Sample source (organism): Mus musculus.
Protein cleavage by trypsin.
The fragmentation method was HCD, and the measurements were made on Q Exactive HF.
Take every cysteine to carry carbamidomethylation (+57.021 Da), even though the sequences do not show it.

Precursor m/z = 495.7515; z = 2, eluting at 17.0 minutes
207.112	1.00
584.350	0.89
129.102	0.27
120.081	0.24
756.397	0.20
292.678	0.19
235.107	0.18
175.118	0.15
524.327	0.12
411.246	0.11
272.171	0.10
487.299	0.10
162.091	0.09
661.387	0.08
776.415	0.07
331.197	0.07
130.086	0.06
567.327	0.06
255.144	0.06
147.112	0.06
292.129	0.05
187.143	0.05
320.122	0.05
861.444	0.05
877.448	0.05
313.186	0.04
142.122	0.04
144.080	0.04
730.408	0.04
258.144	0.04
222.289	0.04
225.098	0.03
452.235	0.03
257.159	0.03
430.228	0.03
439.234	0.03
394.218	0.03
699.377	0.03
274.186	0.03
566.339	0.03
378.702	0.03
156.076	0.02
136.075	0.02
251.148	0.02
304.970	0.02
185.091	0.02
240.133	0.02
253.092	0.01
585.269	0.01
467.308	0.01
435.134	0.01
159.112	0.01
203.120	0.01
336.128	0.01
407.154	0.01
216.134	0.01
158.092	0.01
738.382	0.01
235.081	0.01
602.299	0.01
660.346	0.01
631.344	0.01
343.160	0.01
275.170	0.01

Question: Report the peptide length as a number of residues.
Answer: The peptide is 9 residues long.

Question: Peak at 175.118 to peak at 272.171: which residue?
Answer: A residue mass of 97.053, that of proline (P), matches the observed gap of 97.053.

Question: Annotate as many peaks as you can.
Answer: 175.118 (y1 +R), 272.171 (y2 +P), 487.299 (y4 +SK), 584.350 (y5 +P), 292.678 (y5^2), 699.377 (y6 +D), 756.397 (y7 +G), 378.702 (y7^2), 452.235 (y8^2 +F), 235.107 (b2 +SF), 292.129 (b3 +G), 407.154 (b4 +D), 158.092 (y1-NH3), 255.144 (y2-NH3), 566.339 (y5-H2O), 567.327 (y5-NH3), 738.382 (y7-H2O), 207.112 (a2), 185.091 (int PS), 216.134 (int SK), 313.186 (int PSK), 320.122 (int FGD), 120.081 (F immonium)

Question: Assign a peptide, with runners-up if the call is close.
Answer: SFGDPSKPR
Probability correct: 0.99

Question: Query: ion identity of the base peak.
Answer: m/z 207.112 is labelled a2, which refers to the first 2 residues (SF), charge 1+, minus CO.

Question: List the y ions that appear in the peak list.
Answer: y1, y2, y4, y5, y6, y7 and y8.

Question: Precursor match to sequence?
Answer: Expected m/z 495.7538; deviation -4.6 ppm.

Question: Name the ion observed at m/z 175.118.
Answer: The m/z 175.118 peak is y1, meaning the last residue (R), charge 1+.